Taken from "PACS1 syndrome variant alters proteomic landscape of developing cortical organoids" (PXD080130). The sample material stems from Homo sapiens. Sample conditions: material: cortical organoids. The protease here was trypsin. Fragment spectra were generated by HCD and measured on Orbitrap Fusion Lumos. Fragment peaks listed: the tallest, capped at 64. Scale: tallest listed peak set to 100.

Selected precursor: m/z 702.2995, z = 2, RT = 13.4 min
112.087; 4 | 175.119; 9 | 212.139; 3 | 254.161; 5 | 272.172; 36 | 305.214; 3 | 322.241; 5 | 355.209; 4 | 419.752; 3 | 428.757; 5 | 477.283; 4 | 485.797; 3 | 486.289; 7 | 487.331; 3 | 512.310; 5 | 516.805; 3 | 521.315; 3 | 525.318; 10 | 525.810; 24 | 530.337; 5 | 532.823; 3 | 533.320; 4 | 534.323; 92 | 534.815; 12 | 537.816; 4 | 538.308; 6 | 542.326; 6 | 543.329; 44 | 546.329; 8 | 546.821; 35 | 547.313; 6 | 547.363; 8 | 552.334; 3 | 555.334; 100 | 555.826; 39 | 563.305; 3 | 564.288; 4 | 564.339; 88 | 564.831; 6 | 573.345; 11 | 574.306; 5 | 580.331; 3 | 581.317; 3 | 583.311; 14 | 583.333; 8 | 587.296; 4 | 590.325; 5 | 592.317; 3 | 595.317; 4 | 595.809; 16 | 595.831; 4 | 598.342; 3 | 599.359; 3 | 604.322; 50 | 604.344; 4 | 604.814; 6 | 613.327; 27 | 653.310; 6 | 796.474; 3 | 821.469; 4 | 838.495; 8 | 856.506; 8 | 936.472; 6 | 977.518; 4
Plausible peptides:
1. [TMTpro]-TQVGS[Phospho]EY[Phospho]R: 85%
Mods: a TMTpro tag on the N-terminus, phosphorylation on S5 and phosphorylation on Y7
Mass error: -0.8 ppm
Intensity explained: 14%
Bond coverage: 2 of 7
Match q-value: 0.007
From protein: Dixin (DIXDC1, Q155Q3)
Position in protein: 571-578
Measured neutral mass: 1402.584 Da
Peak identities:
112.087; 4 imm R-17 | 175.119; 9 y1 | 212.139; 3 ? | 254.161; 5 ? | 272.172; 36 ? | 305.214; 3 tag ion | 322.241; 5 ? | 355.209; 4 ? | 419.752; 3 ? | 428.757; 5 ? | 477.283; 4 ? | 485.797; 3 ? | 486.289; 7 ? | 487.331; 3 ? | 512.310; 5 ? | 516.805; 3 ? | 521.315; 3 ? | 525.318; 10 ? | 525.810; 24 ? | 530.337; 5 ? | 532.823; 3 ? | 533.320; 4 ? | 534.323; 92 b2 | 534.815; 12 ? | 537.816; 4 ? | 538.308; 6 ? | 542.326; 6 ? | 543.329; 44 ? | 546.329; 8 ? | 546.821; 35 ? | 547.313; 6 ? | 547.363; 8 ? | 552.334; 3 ? | 555.334; 100 ? | 555.826; 39 ? | 563.305; 3 ? | 564.288; 4 ? | 564.339; 88 ? | 564.831; 6 ? | 573.345; 11 ? | 574.306; 5 ? | 580.331; 3 ? | 581.317; 3 ? | 583.311; 14 ? | 583.333; 8 ? | 587.296; 4 ? | 590.325; 5 ? | 592.317; 3 ? | 595.317; 4 ? | 595.809; 16 ? | 595.831; 4 ? | 598.342; 3 ? | 599.359; 3 ? | 604.322; 50 ? | 604.344; 4 ? | 604.814; 6 ? | 613.327; 27 ? | 653.310; 6 prec-98^2 | 796.474; 3 ? | 821.469; 4 ? | 838.495; 8 ? | 856.506; 8 ? | 936.472; 6 ? | 977.518; 4 ?